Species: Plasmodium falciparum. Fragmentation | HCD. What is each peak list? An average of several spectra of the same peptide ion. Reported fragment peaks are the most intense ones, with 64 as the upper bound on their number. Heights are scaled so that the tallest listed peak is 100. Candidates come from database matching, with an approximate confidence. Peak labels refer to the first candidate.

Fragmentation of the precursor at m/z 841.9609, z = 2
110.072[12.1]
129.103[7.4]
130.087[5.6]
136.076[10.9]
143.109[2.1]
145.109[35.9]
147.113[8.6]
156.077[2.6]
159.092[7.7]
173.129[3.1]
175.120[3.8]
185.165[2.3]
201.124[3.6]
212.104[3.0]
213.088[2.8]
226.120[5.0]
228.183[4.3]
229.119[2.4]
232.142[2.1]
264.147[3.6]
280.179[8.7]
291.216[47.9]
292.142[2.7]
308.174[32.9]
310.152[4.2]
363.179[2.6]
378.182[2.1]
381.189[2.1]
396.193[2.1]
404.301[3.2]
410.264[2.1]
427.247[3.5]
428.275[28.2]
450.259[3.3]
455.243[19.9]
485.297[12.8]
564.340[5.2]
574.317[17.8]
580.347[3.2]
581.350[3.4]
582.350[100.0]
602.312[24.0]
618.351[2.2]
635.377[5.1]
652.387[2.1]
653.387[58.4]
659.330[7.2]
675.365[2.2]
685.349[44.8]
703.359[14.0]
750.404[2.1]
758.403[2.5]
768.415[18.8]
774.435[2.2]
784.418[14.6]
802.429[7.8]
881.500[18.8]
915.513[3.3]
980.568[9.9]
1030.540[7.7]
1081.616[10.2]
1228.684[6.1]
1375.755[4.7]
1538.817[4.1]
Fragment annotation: 110.072 (immonium H); 136.076 (immonium Y); 145.109 (cleaved tag); 173.129 (internal-TV-CO); 201.124 (internal-TV); 226.120 (internal-APG); 229.119 (internal-ID); 280.179 (a1); 291.216 (y1); 292.142 (internal-PGH); 308.174 (b1); 363.179 (internal-APGH); 378.182 (internal-FFT-H2O); 396.193 (internal-FFT); 410.264 (y2-H2O); 427.247 (a2); 428.275 (y2); 455.243 (b2); 485.297 (y3); 564.340 (y4-H2O); 574.317 (a3); 582.350 (y4); 602.312 (b3); 653.387 (y5); 675.365 (a4); 685.349 (b4-H2O); 703.359 (b4); 750.404 (y6-H2O); 768.415 (y6); 774.435 (a5); 784.418 (b5-H2O); 802.429 (b5); 881.500 (y7); 915.513 (b6); 980.568 (y8); 1030.540 (b7); 1081.616 (y9); 1228.684 (y10); 1375.755 (y11)
Proposed peptides:
1. [iTRAQ4plex]-YFFTVIDAPGHK[iTRAQ4plex] [confident]
PTMs: an iTRAQ 4-plex tag on the N-terminus and an iTRAQ 4-plex tag on K12; Elemental formula: C76[13C]6H119N17[15N]2O19; Share of listed intensity explained: 86%; Backbone bonds with an ion: 11 of 11; Order not shown by the fragments: none